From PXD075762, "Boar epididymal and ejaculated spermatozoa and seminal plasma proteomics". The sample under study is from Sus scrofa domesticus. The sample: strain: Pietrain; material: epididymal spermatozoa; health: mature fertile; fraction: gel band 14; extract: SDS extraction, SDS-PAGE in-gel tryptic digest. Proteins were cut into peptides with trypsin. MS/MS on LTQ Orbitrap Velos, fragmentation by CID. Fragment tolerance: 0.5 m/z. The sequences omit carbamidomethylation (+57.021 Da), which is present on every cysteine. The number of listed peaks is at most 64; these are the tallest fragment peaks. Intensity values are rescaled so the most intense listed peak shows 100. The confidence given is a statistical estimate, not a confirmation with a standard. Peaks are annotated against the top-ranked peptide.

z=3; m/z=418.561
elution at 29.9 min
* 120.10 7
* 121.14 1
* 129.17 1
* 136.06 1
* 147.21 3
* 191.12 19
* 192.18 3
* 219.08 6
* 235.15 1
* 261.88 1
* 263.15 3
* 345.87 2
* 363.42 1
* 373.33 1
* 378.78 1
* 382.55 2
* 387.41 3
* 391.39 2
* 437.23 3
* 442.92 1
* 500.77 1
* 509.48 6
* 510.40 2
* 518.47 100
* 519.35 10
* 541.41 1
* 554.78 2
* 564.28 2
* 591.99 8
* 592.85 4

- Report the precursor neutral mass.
  The neutral mass is 1252.661 Da, from (m/z − 1.00728) × 3.

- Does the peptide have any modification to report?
  No, there is none to report.

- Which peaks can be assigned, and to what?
  147.21: y1; 387.41: y6++; 518.47: y8++; 591.99: y9++; 219.08: b2; 509.48: y8-H2O++; 191.12: a2; 120.10: immonium F

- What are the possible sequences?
    AFYVVHKFDK [confident]

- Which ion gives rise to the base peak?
  m/z 518.47, ion y8++, the last 8 residues (YVVHKFDK), charge 2+.

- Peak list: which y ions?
  y1, y6, y8 and y9.

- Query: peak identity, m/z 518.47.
  It is y8++ at m/z 518.47: the last 8 residues (YVVHKFDK), charge 2+.

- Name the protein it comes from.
  Serine/threonine-protein phosphatase with EF-hands (PPEF1, A0A8D1HS82), residues 634 to 643.